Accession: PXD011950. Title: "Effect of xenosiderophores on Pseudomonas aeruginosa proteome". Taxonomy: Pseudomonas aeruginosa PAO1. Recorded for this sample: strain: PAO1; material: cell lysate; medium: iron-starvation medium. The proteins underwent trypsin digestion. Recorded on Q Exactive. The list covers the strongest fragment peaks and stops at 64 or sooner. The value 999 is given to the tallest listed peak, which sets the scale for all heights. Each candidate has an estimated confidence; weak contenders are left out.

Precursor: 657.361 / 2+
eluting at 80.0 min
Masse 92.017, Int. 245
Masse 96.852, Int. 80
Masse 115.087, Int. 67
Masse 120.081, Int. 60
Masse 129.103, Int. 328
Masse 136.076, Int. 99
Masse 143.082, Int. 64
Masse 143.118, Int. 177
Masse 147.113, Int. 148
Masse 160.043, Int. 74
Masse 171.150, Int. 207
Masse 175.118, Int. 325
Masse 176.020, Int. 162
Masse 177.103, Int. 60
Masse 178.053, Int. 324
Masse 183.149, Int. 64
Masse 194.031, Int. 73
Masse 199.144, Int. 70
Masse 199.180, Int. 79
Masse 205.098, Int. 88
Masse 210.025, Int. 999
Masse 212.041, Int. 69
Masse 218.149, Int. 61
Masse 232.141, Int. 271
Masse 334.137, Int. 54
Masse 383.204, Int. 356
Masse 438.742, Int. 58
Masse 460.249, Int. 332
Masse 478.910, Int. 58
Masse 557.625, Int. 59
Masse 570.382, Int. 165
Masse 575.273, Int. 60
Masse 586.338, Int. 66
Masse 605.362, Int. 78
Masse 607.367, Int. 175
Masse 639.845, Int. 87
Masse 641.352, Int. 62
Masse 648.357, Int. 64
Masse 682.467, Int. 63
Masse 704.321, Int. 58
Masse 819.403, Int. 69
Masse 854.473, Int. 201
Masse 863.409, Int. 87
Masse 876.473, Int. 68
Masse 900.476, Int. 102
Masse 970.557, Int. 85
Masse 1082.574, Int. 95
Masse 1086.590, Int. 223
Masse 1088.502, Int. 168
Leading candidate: ARGLLVEDVEGR (confidence 0.99)
Mods: none; Share of listed intensity explained: 23%; Bond coverage: 6 of 11; From protein: L-2,4-diaminobutyrate:2-ketoglutarate 4-aminotransferase, PvdH (pvdH, Q9I168); Protein positions: 56-67; Precursor neutral mass: 1312.707 Da
Interpreted peaks: 175.118: y1 | 232.141: y2 | 460.249: y4 | 575.273: y5 | 704.321: y6 | 1086.590: y10 | 854.473: b8 | 1082.574: b10 | 648.357: precursor-H2O(2+)